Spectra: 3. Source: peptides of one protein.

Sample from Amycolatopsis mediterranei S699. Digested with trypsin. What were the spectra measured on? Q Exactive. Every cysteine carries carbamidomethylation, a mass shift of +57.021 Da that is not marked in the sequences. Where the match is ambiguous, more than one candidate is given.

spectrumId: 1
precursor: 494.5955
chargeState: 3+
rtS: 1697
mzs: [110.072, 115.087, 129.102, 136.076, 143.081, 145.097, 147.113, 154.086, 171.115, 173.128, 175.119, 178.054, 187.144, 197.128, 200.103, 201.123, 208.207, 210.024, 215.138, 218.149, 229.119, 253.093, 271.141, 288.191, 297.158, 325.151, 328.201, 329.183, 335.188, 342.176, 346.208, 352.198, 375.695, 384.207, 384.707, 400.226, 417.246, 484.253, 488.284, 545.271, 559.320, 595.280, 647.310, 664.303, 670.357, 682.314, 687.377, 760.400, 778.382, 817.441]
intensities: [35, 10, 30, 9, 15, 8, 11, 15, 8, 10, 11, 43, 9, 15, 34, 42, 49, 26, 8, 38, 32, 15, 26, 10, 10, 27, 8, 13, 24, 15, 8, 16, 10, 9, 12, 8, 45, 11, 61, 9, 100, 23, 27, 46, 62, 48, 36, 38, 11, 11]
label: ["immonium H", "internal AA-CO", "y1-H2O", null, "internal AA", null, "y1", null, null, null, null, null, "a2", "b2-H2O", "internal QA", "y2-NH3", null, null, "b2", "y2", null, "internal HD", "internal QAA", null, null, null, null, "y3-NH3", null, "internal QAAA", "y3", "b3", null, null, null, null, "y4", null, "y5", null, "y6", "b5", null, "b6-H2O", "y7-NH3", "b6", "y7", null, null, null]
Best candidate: TLHDQSLQAAAQAK (prob. 0.99)

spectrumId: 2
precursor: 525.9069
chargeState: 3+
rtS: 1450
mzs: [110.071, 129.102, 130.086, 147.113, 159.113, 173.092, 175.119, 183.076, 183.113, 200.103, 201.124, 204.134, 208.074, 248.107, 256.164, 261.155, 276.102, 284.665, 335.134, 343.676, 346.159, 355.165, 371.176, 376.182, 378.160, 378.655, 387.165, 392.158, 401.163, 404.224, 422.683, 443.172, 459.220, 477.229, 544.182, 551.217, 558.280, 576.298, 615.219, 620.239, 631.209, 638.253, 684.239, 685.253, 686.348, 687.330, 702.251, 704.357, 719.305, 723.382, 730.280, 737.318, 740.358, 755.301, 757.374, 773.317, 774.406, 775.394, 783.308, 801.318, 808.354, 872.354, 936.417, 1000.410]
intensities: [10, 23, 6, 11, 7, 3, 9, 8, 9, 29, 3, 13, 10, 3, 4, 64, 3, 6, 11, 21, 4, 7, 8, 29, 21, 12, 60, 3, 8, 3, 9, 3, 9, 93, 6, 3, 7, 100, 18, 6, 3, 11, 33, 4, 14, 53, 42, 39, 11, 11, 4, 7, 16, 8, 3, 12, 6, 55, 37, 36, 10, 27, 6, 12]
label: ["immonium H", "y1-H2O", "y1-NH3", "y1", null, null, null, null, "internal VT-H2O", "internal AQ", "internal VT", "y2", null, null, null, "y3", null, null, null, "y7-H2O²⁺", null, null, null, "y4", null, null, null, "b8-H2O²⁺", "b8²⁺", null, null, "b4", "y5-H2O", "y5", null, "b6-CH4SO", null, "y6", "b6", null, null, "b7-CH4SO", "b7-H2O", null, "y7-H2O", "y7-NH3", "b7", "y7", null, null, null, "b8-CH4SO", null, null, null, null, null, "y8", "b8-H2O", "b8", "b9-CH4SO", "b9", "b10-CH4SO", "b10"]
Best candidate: ASM[+15.9949]HGDSVAQVTDGGK (prob. 0.99)

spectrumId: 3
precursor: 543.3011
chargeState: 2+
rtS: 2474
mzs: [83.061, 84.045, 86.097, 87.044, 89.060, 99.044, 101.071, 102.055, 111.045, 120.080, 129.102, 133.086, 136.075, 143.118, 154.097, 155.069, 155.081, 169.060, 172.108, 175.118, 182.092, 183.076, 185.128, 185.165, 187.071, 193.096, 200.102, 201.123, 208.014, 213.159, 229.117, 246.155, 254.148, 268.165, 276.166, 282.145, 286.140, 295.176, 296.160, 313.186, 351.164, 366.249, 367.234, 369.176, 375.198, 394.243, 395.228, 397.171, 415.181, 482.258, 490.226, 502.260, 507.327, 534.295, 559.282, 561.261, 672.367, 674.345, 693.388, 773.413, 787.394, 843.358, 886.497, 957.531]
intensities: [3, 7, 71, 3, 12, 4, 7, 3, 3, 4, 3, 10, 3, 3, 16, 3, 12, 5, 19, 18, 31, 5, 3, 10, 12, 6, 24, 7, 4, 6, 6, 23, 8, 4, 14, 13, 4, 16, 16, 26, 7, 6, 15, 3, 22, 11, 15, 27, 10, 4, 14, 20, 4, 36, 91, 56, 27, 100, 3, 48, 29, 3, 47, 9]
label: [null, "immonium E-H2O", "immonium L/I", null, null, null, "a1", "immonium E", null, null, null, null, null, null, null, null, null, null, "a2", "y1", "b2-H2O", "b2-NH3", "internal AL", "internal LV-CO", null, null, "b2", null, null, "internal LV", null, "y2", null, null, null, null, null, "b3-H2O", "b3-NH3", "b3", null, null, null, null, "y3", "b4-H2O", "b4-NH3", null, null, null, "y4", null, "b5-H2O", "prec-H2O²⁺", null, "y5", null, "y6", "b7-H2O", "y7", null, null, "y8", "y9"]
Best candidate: QALVLADEAR (prob. 0.99)
Apparently also in the isolation window: EGLDIGPETR, 2+, precursor 543.77. Ions: b2 187.071, y2 276.166, b4 415.181, y4 502.260, y5 559.282, y6 672.367, y7 787.394

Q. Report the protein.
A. Phage shock protein A (RAM_32210, A0A9R0P280).

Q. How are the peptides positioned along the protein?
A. QALVLADEAR (78-87), TLHDQSLQAAAQAK (121-134), ASMHGDSVAQVTDGGK (236-251).

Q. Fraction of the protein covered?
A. Coverage by residue: 40 of 279 (14%).